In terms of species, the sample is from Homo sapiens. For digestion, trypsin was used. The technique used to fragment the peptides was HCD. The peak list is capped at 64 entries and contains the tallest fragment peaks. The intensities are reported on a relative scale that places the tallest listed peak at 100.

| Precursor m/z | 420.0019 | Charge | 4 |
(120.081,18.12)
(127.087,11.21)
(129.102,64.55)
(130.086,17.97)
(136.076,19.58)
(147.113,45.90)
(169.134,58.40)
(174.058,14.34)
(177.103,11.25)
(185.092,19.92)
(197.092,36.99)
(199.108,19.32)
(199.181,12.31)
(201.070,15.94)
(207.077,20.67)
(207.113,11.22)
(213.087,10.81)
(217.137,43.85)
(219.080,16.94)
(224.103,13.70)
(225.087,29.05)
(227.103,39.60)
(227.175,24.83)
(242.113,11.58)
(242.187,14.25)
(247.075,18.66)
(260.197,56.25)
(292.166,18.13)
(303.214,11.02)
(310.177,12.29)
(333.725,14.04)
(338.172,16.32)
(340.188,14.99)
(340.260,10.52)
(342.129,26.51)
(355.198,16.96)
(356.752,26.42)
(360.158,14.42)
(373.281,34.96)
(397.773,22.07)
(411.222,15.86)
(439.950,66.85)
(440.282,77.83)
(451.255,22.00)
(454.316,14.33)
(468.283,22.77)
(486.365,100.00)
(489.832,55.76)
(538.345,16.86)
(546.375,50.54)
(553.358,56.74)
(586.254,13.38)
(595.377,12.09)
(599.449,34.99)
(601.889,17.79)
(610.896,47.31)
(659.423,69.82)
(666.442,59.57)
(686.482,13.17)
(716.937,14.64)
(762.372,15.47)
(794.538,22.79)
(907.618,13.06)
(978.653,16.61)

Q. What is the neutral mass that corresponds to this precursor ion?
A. 1675.978 Da, obtained as 4 × (m/z − 1.00728).

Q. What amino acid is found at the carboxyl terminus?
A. Lysine, symbol K.

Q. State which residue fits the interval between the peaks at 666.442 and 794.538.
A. A gap of 128.096 fits lysine (K), residue mass 128.095.

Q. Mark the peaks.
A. 147.113 y1; 303.214 y2; 553.358 y4; 666.442 y5; 333.725 y5++; 794.538 y6; 397.773 y6++; 907.618 y7; 454.316 y7++; 978.653 y8; 489.832 y8++; 546.375 y9++; 610.896 y10++; 659.423 y11++; 439.950 y11+++; 716.937 y12++; 360.158 b3; 586.254 b5; 129.102 y1-H2O; 130.086 y1-NH3; 601.889 y10-H2O++; 217.137 a2; 340.188 internal-PEI; 342.129 internal-DPE; 411.222 internal-PEIA; 440.282 y11+++ 13C

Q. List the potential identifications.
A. IMDPEIALKILHRK [high]

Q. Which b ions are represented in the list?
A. b3 and b5.

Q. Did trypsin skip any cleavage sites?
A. 2, on the C-terminal side of K9 and R13.

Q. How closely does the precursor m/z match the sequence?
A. Theory gives m/z 420.0025; the error is then -1.3 ppm.